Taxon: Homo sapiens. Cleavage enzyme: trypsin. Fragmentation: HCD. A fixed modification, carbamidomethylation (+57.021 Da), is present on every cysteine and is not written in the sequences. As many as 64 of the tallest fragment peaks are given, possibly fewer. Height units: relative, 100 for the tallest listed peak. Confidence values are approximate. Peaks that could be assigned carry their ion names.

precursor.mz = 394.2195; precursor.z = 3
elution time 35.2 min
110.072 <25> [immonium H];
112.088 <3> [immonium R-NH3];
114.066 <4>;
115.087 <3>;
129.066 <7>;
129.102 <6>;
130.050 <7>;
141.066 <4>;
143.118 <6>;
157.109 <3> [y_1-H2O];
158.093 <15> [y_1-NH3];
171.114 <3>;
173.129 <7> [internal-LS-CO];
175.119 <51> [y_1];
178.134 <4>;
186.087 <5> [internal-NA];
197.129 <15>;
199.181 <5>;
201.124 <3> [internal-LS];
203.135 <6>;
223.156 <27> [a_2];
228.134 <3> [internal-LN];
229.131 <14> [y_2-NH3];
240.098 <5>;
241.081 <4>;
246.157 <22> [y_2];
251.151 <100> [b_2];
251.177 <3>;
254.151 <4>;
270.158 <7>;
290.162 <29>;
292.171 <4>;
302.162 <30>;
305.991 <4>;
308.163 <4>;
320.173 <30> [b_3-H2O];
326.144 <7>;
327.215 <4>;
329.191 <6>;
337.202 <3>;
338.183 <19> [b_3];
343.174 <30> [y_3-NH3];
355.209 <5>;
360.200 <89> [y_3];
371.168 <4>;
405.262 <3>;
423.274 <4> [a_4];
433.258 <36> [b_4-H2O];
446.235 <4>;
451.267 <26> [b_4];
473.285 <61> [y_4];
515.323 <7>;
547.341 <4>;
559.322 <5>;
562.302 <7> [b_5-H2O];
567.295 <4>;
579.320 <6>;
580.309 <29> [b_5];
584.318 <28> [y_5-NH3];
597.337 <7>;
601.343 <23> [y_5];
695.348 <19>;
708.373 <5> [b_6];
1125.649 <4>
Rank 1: HLSIEQLNAR (confidence 99%)
PTMs: none
Formula: C50H85N17O16
Theoretical neutral mass: 1179.6360 Da
Error: +0.6 ppm
Matched intensity: 72%
Backbone bonds with an ion: 8 of 9
Neutral mass: 1179.637 Da